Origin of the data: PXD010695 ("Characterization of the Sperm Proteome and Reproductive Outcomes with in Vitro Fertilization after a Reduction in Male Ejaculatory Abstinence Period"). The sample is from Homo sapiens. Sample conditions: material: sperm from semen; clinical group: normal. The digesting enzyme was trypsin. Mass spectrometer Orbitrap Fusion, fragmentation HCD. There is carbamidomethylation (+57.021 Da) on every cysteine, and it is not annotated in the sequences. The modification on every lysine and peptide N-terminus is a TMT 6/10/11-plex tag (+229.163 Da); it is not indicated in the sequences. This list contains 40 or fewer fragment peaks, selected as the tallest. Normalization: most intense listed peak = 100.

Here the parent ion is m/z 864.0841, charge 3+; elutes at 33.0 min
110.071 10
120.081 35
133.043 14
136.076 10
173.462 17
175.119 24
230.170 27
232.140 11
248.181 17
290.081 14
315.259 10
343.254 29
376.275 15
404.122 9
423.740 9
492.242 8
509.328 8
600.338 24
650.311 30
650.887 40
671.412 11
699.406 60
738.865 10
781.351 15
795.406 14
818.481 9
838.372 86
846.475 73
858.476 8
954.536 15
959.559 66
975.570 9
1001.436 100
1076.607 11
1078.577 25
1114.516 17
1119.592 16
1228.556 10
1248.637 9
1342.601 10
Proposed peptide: LPCVFICENNLYGMGTSTER (0.99)
Monoisotopic mass: 2589.2229 Da | Precursor error: +2.9 ppm | Explained intensity: 77% | Cleavages seen: 15 of 19 | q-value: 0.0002 | Protein match: Pyruvate dehydrogenase E1 component subunit alpha, testis-specific form, mitochondrial (PDHA2, P29803) | Protein positions: 214-233 | Organism: Homo sapiens | Observed mass: 2589.230 Da
Ions assigned:
110.071 10 unknown
120.081 35 imm F
133.043 14 imm C(cam)
136.076 10 imm Y
173.462 17 unknown
175.119 24 y1
230.170 27 intact tag
232.140 11 unknown
248.181 17 unknown
290.081 14 int. CE
315.259 10 a1
343.254 29 b1
376.275 15 unknown
404.122 9 int. CEN
423.740 9 unknown
492.242 8 y4
509.328 8 unknown
600.338 24 b3
650.311 30 y6
650.887 40 unknown
671.412 11 a4
699.406 60 b4
738.865 10 unknown
781.351 15 y7
795.406 14 unknown
818.481 9 a5
838.372 86 y8
846.475 73 b5
858.476 8 unknown
954.536 15 unknown
959.559 66 b6
975.570 9 unknown
1001.436 100 y9
1076.607 11 unknown
1078.577 25 unknown
1114.516 17 y10
1119.592 16 b7
1228.556 10 y11
1248.637 9 b8
1342.601 10 y12